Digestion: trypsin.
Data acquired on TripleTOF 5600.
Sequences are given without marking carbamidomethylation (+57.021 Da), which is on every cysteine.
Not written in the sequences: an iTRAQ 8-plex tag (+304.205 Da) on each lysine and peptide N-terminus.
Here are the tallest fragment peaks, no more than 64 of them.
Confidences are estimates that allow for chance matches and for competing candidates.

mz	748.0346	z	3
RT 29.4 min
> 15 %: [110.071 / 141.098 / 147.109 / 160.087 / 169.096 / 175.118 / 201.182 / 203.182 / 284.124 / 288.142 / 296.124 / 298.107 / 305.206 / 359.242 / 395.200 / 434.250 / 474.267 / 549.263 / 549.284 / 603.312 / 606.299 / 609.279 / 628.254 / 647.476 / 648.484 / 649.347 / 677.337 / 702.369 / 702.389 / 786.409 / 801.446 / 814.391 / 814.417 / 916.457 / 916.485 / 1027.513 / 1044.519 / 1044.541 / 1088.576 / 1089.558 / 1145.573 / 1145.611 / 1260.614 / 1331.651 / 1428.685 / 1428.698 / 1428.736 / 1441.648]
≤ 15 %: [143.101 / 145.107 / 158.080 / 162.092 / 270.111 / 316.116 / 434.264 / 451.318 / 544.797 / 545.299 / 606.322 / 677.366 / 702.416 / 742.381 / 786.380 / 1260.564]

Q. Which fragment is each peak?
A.
- y1, 175.12
- y3, 359.24
- y4, 474.27
- y5, 603.31
- y6, 702.37
- y7, 801.45
- y8, 916.49
- y9, 1044.54
- y10, 1145.57
- y11, 1260.61
- y12, 1331.65
- y13, 1428.70
- b1, 434.25
- b2, 549.28
- b3, 606.30
- b4, 677.34
- b5, 814.39
- b8 2+, 549.26
- b11, 1441.65
- y9-NH3, 1027.51
- a4, 649.35
- a5, 786.41
- internal PA, 169.10
- internal PAD, 284.12
- internal EDA, 316.12
- internal PADTQD, 628.25
- imm H, 110.07

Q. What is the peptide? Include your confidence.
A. EDGAHPADTQDVVEDALR
Estimated probability: 0.99